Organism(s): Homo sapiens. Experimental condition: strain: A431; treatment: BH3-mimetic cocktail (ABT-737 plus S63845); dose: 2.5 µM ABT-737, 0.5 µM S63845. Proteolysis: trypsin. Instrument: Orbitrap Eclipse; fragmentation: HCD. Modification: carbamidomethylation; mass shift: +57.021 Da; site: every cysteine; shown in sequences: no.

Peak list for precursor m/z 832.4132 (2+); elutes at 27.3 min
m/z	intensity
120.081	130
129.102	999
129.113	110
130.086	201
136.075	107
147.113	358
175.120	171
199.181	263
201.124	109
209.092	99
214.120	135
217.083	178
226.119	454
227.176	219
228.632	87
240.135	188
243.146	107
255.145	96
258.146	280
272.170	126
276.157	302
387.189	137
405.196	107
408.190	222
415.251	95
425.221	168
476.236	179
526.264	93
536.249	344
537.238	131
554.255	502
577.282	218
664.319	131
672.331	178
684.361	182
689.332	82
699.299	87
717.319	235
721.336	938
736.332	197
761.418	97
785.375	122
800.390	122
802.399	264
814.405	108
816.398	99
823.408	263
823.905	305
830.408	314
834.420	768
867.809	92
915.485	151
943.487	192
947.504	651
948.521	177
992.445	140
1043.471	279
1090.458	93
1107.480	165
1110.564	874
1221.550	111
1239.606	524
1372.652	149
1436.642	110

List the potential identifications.
[Gln->pyro-Glu]-QANKEYLLGSTAEEK (99%)

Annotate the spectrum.
129.102 y1-H2O; 130.086 y1-NH3; 136.075 Imm-Y; 147.113 y1; 199.181 internal LL-CO; 227.176 internal LL; 243.146 internal NK; 258.146 y2-H2O; 276.157 y2; 387.189 y3-H2O; 405.196 y3; 408.190 b4-NH3; 425.221 b4; 476.236 y4; 526.264 a5; 536.249 b5-H2O; 537.238 b5-NH3; 554.255 b5; 577.282 y5; 664.319 y6; 684.361 y12 2+; 699.299 b6-H2O; 717.319 b6; 721.336 y7; 816.398 y8-H2O; 823.408 precursor-H2O 2+; 823.905 precursor-NH3 2+; 830.408 b7; 834.420 y8; 943.487 b8; 947.504 y9; 1110.564 y10; 1239.606 y11

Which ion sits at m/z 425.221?
mz=425.221; ion=b4; description=the first 4 residues (QANK), charge 1+

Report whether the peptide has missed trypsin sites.
Yes, 1: after K4.